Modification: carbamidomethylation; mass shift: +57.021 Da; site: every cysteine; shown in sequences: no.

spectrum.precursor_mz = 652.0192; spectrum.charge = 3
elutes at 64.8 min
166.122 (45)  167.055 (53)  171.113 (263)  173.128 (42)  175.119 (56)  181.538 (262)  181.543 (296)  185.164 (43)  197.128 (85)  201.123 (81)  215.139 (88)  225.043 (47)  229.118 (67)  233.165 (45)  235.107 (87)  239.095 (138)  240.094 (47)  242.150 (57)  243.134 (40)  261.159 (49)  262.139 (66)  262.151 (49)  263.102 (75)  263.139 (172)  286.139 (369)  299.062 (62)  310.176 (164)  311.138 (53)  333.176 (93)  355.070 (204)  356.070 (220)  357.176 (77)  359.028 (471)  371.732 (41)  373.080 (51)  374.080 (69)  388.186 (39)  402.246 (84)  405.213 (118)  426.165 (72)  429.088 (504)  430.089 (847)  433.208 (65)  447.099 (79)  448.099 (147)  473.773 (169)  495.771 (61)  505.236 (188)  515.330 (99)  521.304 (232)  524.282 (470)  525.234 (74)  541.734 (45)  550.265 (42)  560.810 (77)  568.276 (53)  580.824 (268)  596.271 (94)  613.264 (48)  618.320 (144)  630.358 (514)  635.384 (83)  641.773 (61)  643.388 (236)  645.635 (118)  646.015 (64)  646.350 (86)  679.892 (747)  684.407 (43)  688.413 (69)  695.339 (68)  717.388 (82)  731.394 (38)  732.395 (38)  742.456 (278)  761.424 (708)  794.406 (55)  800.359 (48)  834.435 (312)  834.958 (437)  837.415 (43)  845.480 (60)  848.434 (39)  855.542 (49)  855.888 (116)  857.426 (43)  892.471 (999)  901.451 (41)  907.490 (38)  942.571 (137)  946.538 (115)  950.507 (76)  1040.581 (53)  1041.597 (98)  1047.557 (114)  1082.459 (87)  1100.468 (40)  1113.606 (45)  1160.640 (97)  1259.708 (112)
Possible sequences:
  GLDFYVVLGRPGFSIADK	confident
PTMs: none | Chemical formula: C92H140N22O25 | Theoretical neutral mass: 1953.0360 Da | Explained intensity: 48% | Bond coverage: 11 of 17 | Protein match: Large ribosomal subunit protein uL5 (RPL11, P62913) | Organism: Homo sapiens | Measured neutral mass: 1953.036 Da | Residues the ladder does not order: G1-L2, P11-I15, D17-K18
Peak annotations:
y2 +DK: 262.14
y3 +A: 333.18
y8: 834.44
y9^2 +R: 495.77
y10 +G: 1047.56
y10^2: 524.28
y11 +L: 1160.64
y11^2: 580.82
y12 +V: 1259.71
y12^2: 630.36
y13^2 +V: 679.89
y14^2 +Y: 761.42
y15^2 +F: 834.96
y16^2 +D: 892.47
b2 +GL: 171.11
b3 +D: 286.14
b4 +F: 433.21
b5 +Y: 596.27
b6 +V: 695.34
b7 +V: 794.41
b8 +L: 907.49
b10^2 +GR: 560.81
a4: 405.21
a5: 568.28
prec-H2O^3: 646.02
int(SI-CO): 173.13
int(SI): 201.12
int(LD): 229.12
int(FS): 235.11
int(DF): 263.10
int(YV): 263.14
int(FY): 311.14
int(DFY): 426.17
int(DFYV): 525.23
prec-H2O^3 iso1: 646.35

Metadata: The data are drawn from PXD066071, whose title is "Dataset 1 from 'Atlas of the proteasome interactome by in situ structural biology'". Sample: Homo sapiens. In situ photo-crosslinking (SDA, UV) of HCT116 cells with a tagged proteasome subunit, followed by pull-down and crosslinking mass spectrometry to map proteasome interactions. These runs are size-exclusion fractions of enriched crosslinked peptides from the 26S proteasome, measured with a BoxCar method. Conditions of this sample: treatment: in situ SDA crosslinking with UV; fraction: SEC fraction 8. Proteins were digested with trypsin. Spectrometer: Orbitrap Eclipse.